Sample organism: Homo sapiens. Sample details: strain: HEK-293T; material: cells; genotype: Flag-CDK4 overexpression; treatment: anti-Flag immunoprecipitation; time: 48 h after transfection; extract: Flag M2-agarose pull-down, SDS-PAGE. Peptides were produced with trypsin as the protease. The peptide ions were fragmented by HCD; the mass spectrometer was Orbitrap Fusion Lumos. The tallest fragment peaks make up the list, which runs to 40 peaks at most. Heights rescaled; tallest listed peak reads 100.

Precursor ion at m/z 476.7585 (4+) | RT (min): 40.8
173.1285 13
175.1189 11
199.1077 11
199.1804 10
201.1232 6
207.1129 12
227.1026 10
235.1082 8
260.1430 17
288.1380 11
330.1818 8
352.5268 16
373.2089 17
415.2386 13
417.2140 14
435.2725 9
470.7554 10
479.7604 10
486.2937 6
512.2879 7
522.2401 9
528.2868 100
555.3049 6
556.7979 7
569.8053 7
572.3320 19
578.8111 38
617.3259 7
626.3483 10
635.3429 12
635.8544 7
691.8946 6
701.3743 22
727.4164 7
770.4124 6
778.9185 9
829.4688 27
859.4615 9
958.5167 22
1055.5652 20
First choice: FSLC(pam)ILTPEKEHFIR (very likely)
Modifications: propionamide on C4 | Formula: C88H138N22O23S | Calculated monoisotopic mass: 1903.0026 Da | Error: +1.2 ppm | Intensity explained: 84% | Protein match: Myosin phosphatase Rho-interacting protein (MPRIP, Q6WCQ1) | Position in protein: 117-131 | Protein's organism: Homo sapiens | Observed mass: 1903.005 Da | Stretches of unproven order: F1-S2, F13-I14
Labelled peaks:
- 173.1285: int. SL-CO
- 175.1189: y1
- 199.1077: int. TP
- 201.1232: int. SL
- 207.1129: a2
- 227.1026: int. PE
- 235.1082: b2
- 260.1430: int. LC(pam)-CO
- 288.1380: int. LC(pam)
- 330.1818: b3-H2O
- 352.5268: y8³⁺
- 415.2386: y6²⁺
- 435.2725: y3
- 470.7554: y7-H2O²⁺
- 479.7604: y7²⁺
- 522.2401: b4
- 528.2868: y8²⁺
- 555.3049: y4-NH3
- 569.8053: y9-H2O²⁺
- 572.3320: y4
- 578.8111: y9²⁺
- 626.3483: y10-H2O²⁺
- 635.3429: prec³⁺
- 691.8946: y11²⁺
- 701.3743: y5
- 770.4124: y12-NH3²⁺
- 778.9185: y12²⁺
- 829.4688: y6
- 958.5167: y7
- 1055.5652: y8